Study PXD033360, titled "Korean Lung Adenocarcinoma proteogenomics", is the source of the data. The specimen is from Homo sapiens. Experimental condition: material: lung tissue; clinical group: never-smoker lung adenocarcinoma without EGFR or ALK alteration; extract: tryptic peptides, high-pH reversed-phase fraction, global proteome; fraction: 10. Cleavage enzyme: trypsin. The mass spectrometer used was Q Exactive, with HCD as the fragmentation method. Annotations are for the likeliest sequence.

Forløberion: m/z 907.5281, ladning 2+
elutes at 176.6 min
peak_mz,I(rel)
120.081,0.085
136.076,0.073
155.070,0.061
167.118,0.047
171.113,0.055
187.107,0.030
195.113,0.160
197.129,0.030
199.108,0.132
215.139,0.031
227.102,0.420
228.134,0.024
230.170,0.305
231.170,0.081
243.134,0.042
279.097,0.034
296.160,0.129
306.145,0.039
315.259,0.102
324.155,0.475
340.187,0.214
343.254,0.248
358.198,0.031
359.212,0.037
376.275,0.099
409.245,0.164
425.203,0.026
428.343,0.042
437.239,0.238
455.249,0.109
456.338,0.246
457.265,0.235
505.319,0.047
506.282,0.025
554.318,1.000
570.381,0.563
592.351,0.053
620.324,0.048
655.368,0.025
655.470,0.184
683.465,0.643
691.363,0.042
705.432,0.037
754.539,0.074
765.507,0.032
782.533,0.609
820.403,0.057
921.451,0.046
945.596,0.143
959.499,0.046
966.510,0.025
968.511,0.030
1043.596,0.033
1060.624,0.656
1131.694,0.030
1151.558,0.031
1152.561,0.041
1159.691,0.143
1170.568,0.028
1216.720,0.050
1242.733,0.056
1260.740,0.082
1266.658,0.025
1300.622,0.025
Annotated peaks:
m/z 136.076: Y immonium
m/z 167.118: int PP-CO
m/z 171.113: int TP-CO
m/z 195.113: int PP
m/z 199.108: int TP
m/z 215.139: int EL-CO
m/z 227.102: int PE
m/z 228.134: int LN
m/z 230.170: tag ion
m/z 231.170: y2
m/z 243.134: int EL
m/z 279.097: int YD
m/z 296.160: int TPP
m/z 306.145: int PPE-H2O
m/z 315.259: a1
m/z 324.155: int PPE
m/z 340.187: int PEL
m/z 343.254: b1
m/z 425.203: int TPPE
m/z 428.343: a2
m/z 437.239: int PPEL
m/z 456.338: b2
m/z 457.265: y4
m/z 554.318: y5
m/z 570.381: b3
m/z 655.368: y6
m/z 655.470: a4
m/z 683.465: b4
m/z 754.539: a5
m/z 765.507: b5-NH3
m/z 782.533: b5
m/z 945.596: b6
m/z 1043.596: b7-NH3
m/z 1060.624: b7
m/z 1131.694: a8
m/z 1159.691: b8
m/z 1242.733: b9-H2O
m/z 1260.740: b9
First choice: [TMT6plex]-LLNLVYDVTPPELV
Conf.: confident, 99%
Monoisotopic mass: 1813.0440 Da; Precursor error: -1.3 ppm; Cleavages seen: 11 of 13; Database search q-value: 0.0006; Protein match: Translation initiation factor eIF2B subunit delta (EIF2B4, Q9UI10); Protein positions: 484-497; Measured neutral mass: 1813.042 Da; Order not shown by the fragments: P11-E12, L13-V14